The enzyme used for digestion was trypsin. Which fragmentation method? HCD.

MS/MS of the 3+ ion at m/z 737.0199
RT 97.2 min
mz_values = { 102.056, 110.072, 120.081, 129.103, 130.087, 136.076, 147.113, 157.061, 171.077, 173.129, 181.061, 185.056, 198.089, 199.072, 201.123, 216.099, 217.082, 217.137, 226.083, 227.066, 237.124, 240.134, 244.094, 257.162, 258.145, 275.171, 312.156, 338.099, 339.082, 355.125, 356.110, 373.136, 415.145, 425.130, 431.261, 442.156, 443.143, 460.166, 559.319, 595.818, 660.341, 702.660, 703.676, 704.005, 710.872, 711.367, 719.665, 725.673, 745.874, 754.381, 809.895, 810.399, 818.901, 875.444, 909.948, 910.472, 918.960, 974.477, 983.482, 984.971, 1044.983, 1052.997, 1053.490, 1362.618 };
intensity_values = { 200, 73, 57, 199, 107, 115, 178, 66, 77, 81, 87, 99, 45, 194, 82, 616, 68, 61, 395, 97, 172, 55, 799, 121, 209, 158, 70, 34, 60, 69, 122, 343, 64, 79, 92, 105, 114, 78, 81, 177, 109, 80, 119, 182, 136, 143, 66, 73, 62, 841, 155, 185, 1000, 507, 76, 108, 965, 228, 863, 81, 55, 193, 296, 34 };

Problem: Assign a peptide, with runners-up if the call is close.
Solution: NEESLESTEGFRAAEQGVQK - very high, 99%

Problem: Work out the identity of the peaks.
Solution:
mz,ion
147.113,y1
275.171,y2
431.261,y4
559.319,y5
595.818,y11 2+
660.341,y12 2+
754.381,y14 2+
818.901,y15 2+
875.444,y16 2+
918.960,y17 2+
983.482,y18 2+
244.094,b2
373.136,b3
460.166,b4
129.103,y1-H2O
130.087,y1-NH3
257.162,y2-H2O
258.145,y2-NH3
745.874,y14-NH3 2+
809.895,y15-H2O 2+
909.948,y17-H2O 2+
974.477,y18-H2O 2+
226.083,b2-H2O
227.066,b2-NH3
355.125,b3-H2O
356.110,b3-NH3
442.156,b4-H2O
443.143,b4-NH3
216.099,a2
173.129,internal SL-CO
199.072,internal ES-H2O
201.123,internal SL
217.082,internal ES
102.056,immonium E
120.081,immonium F
810.399,y15-H2O 2+ M+1

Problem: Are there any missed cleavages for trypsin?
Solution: 1 skipped, after R12.